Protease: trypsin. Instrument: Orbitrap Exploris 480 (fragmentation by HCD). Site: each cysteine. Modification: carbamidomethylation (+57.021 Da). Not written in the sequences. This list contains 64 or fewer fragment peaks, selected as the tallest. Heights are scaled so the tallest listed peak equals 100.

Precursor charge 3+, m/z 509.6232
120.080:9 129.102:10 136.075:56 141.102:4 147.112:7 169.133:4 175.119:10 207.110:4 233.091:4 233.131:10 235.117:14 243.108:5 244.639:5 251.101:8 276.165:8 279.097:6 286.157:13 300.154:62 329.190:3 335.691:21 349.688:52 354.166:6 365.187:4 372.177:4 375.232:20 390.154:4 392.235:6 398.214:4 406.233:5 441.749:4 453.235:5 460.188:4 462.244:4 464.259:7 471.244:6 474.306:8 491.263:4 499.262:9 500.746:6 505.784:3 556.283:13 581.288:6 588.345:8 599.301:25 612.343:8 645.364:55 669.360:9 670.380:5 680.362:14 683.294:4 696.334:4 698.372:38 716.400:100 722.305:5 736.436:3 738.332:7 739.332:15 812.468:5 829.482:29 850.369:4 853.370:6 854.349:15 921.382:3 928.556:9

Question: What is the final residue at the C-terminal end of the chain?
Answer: R (arginine).

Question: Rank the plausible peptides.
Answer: {"HPHVQVIAGNVVTR": "99%"}

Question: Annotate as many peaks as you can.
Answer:
* 716.400 = y7
* 300.154 = b5^2+
* 645.364 = y6
* 349.688 = b6^2+
* 698.372 = b6
* 829.482 = y8
* 599.301 = b5
* 375.232 = y3
* 680.362 = b6-H2O
* 235.117 = b2
* 175.119 = y1
* 928.556 = y9
* 588.345 = y5
* 276.165 = y2
* 464.259 = internal-HVQV
* 354.166 = b3-H2O
* 581.288 = b5-H2O
* 471.244 = b4
* 453.235 = b4-H2O
* 406.233 = b7^2+
* 243.108 = internal-AGN
* 372.177 = b3
* 462.244 = internal-PHVQ
* 441.749 = b8^2+

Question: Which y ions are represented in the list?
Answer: y1, y2, y3, y5, y6, y7, y8 and y9.